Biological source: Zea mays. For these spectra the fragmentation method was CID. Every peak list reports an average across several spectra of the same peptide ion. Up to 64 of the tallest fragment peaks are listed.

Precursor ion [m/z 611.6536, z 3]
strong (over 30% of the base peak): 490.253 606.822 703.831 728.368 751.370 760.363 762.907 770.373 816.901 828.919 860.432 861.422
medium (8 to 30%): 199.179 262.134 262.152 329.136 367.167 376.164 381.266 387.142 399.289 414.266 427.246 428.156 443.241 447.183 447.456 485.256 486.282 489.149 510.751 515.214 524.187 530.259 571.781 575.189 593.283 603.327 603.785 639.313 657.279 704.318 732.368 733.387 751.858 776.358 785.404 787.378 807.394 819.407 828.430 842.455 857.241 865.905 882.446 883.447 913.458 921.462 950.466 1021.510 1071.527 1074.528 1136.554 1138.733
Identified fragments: y2 +DK 262.134, y5 +TM(+15.99)F 657.279, y5²⁺ 329.136, y6 +L 770.373, y7 +I 883.447, y8²⁺ +H 510.751, y10²⁺ +AD 603.785, y11²⁺ +A 639.313, y12²⁺ +E 703.831, y13²⁺ +I 760.363, y14²⁺ +L 816.901, y15²⁺ +S 860.432, b9 950.466, y5-CH4SO 593.283, y9-CH4SO 1071.527, y10-CH4SO²⁺ 571.781, y13-CH4SO²⁺ 728.368, y13-H2O²⁺ 751.370, y13-NH3²⁺ 751.858, y15-CH4SO²⁺ 828.430, int(EAAD) 387.142, int(LIEA) 427.246, int(SLIE) 443.241
Call: ISLIEAADHILTM(+15.99)FDK - 99%
Mods: oxidation on M13 | Intensity explained: 50% | Cleavages seen: 11 of 15 | Residues the ladder does not order: A7-D8, T12-F14, D15-K16